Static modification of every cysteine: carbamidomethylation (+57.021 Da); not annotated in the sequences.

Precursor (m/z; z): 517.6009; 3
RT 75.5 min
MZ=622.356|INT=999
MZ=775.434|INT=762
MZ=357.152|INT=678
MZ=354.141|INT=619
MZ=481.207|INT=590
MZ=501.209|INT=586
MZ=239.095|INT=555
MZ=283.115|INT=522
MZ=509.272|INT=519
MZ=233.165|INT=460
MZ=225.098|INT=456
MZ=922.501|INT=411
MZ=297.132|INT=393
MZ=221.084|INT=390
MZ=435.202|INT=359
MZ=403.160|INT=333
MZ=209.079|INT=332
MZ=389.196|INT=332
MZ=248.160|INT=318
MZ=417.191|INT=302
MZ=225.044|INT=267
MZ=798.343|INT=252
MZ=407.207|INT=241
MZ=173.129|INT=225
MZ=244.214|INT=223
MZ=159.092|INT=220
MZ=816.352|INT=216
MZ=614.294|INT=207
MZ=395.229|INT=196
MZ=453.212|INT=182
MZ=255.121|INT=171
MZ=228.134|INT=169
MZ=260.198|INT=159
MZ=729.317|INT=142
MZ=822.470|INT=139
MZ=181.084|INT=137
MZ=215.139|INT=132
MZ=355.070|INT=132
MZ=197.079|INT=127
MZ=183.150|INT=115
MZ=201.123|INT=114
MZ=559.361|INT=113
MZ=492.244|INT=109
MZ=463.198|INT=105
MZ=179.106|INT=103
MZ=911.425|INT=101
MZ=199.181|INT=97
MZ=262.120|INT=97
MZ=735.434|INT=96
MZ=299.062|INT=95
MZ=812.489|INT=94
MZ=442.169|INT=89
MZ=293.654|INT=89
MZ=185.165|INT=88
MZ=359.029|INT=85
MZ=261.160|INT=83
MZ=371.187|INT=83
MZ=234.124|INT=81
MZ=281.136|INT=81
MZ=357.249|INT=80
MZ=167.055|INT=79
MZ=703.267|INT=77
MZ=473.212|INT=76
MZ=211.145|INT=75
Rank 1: SHEFIDSIINFTK
Probability correct: 99%
Modified residues: none | Elemental formula: C71H107N17O22 | Monoisotopic mass: 1549.7777 Da | Precursor mass error: +2.1 ppm | Matched intensity: 32% | Cleavages seen: 10 of 12 | Observed mass: 1549.781 Da
Interpreted peaks: 622.356 (y5) | 354.141 (b3) | 501.209 (b4) | 509.272 (y4) | 225.098 (b2) | 248.160 (y2) | 798.343 (b7-18) | 816.352 (b7) | 614.294 (b5) | 395.229 (y3) | 729.317 (b6) | 822.470 (y7) | 492.244 (y4-17) | 911.425 (b8-18) | 735.434 (y6) | 473.212 (a4)

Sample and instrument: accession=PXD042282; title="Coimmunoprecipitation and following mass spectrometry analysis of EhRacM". Origin (species): Entamoeba histolytica HM-1:IMSS. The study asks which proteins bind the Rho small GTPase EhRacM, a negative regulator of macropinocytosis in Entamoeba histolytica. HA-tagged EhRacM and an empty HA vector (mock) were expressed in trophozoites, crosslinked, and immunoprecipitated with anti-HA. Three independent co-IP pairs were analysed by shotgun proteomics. Proteins were digested with trypsin. The spectra were recorded on Orbitrap Fusion Lumos.